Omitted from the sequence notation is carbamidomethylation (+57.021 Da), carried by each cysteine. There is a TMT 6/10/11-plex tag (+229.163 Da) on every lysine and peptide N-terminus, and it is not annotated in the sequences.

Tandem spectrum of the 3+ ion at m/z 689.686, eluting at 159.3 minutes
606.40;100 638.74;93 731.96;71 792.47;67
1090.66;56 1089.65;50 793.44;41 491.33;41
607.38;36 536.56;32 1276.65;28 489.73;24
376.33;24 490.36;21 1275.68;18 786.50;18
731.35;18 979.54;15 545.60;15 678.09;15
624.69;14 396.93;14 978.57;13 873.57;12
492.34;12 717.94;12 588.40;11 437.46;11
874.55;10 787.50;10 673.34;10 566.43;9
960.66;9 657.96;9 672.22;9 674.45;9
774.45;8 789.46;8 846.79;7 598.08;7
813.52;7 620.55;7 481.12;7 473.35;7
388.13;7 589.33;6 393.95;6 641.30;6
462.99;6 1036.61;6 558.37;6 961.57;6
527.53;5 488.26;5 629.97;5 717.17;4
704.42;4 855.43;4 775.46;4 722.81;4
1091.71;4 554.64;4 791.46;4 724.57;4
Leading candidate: QSLDLSSEWWDDK (0.99)
Mods: only the fixed ones; Molecular formula: C87[13C]8H141N19[15N]2O30; Monoisotopic mass: 2066.0362 Da; Intensity explained: 64%; Bond coverage: 11 of 12; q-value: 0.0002; Stretches of unproven order: S2-L3
Annotation: 376.33 (y1); 396.93 (y4^2); 437.46 (b6^2); 473.35 (y2-H2O); 489.73 (y5^2); 491.33 (y2); 492.34 (y2+i); 536.56 (b8-H2O^2); 545.60 (b8^2 or y6-H2O^2); 558.37 (b3); 588.40 (y3-H2O); 598.08 (y7^2); 606.40 (y3); 607.38 (y3+i); 638.74 (b9^2); 641.30 (y8^2); 673.34 (b4); 731.35 (b10^2); 774.45 (y4-H2O); 786.50 (b5); 787.50 (b5+i); 792.47 (y4); 793.44 (y4+i); 855.43 (y12^2); 873.57 (b6); 960.66 (b7); 978.57 (y5); 1089.65 (b8); 1275.68 (b9)

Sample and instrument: Derived from Homo sapiens. Experimental condition: run type: fraction series; strain: Jurkat; material: cells; health: T-cell acute lymphoblastic leukemia cell line; time: 4 hours; tmt channels: vehicle (DMSO) x3, ALV1 1 µM, ALV2 1 µM; fraction: 23. The enzyme used for digestion was trypsin. MS/MS on Orbitrap Fusion Lumos, fragmentation by CID. Fragment m/z values are accurate only to about 0.5.